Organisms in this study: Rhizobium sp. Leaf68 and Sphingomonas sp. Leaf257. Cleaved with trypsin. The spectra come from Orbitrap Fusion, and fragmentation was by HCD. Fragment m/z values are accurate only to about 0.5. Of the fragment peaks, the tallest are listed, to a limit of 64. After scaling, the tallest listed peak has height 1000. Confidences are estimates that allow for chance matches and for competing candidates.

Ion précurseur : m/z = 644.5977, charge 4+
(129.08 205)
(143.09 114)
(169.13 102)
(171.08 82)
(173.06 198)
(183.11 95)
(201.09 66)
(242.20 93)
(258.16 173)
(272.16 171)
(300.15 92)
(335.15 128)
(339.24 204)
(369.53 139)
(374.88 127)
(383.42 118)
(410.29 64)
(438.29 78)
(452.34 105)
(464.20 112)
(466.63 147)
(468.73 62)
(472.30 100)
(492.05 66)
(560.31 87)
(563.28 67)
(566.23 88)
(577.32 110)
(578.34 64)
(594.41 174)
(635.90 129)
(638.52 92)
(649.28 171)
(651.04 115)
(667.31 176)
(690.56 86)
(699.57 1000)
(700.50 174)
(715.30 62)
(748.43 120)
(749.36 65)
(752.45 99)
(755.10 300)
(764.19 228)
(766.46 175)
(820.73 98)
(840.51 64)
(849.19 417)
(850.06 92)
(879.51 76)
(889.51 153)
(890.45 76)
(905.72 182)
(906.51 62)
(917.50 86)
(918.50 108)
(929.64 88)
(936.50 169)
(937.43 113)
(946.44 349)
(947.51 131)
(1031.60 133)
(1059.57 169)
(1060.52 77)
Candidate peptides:
1) SNHVQTVIGIEPLKLGPSQIEC[Carbamidomethyl]R [very high]
Elemental formula: C111H187N33O35S
Monoisotopic mass: 2574.3588 Da
Mass error: +1.1 ppm
Share of listed intensity explained: 64%
Cleavages seen: 17 of 22
Source protein: AMP-dependent synthetase/ligase (N4G62_02280, A0ABU5LLP5)
Position in protein: 131-153
Order taken from the database: S1-H3, P17-Q19, C22-R23
Fragment ions: y12²⁺ 699.57, y15²⁺ 849.19, y8 946.44, y13-H2O²⁺ 755.10, y13²⁺ 764.19, b3 339.24, y16²⁺ 905.72, b6 667.31, b7 766.46, y10²⁺ 594.41, b6-H2O 649.28, b9 936.50, y9 1059.57, y7 889.51, b10-H2O 1031.60, y8 isotope 947.51, y2 335.15, b7-H2O 748.43, y11²⁺ 651.04, b9 isotope 937.43, y3 464.20, y4 577.32, b9-H2O 918.50, y14²⁺ 820.73, b12²⁺ 638.52, b5 566.23, y4-NH3 560.31, y12-H2O²⁺ 690.56, b4 438.29, y9 isotope 1060.52, b8 879.51, y7 isotope 890.45, a4 410.29, b9²⁺ 468.73